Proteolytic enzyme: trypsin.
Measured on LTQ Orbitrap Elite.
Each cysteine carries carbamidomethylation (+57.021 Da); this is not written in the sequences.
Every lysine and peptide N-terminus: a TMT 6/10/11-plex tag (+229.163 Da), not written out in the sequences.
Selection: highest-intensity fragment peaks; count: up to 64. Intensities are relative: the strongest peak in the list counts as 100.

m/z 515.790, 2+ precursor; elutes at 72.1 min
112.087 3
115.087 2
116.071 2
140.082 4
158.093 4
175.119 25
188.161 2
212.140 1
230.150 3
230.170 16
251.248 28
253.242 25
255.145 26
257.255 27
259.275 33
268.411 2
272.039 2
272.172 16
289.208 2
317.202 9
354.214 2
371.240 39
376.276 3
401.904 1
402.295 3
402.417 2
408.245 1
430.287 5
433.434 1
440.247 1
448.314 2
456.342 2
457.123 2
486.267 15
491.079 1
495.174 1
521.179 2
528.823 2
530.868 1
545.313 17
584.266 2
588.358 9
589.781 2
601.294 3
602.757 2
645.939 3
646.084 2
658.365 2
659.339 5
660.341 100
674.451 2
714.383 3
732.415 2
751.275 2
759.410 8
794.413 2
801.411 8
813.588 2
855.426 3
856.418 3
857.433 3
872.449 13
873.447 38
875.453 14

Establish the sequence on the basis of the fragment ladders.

The precursor sits at m/z 515.790 with charge 2+, so the neutral mass is 1029.565 Da.

The y-ion series, read from the C-terminus, with a start of 19.018 (water plus a proton):
y1 175.119: +156.101 = R
y2 272.172: +97.053 = P
y3 371.240: +99.068 = V
y4 486.267: +115.027 = D
y5 601.294: +115.027 = D
y6 714.383: +113.089 = L/I
Taking the last y ion from MH+ leaves 316.19 = S with the terminal +229.16

b series from the N-terminal end, starting value H+ (1.007):
b1 317.202: +316.195 = S with the terminal +229.16
b2 430.287: +113.085 = L/I
b3 545.313: +115.026 = D
b4 660.341: +115.028 = D
b5 759.410: +99.069 = V
What remains between the final b ion and the whole peptide (MH+, less water)? 253.15 = perhaps P + R (order unknown)

The peptide that matches is SIDDVPR, with a calculated mass of 1029.566 Da. Caveat: nothing in these steps tells L from I.

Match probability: 99%
Annotated peaks: immonium R-NH3 at 112.087 | y1-NH3 at 158.093 | y1 at 175.119 | tag ion at 230.170 | y2-NH3 at 255.145 | y2 at 272.172 | a1 at 289.208 | b1 at 317.202 | y3-NH3 at 354.214 | y3 at 371.240 | a2 at 402.295 | b2 at 430.287 | y4 at 486.267 | b3 at 545.313 | y5-NH3 at 584.266 | y5 at 601.294 | b4 at 660.341 | y6 at 714.383 | b5 at 759.410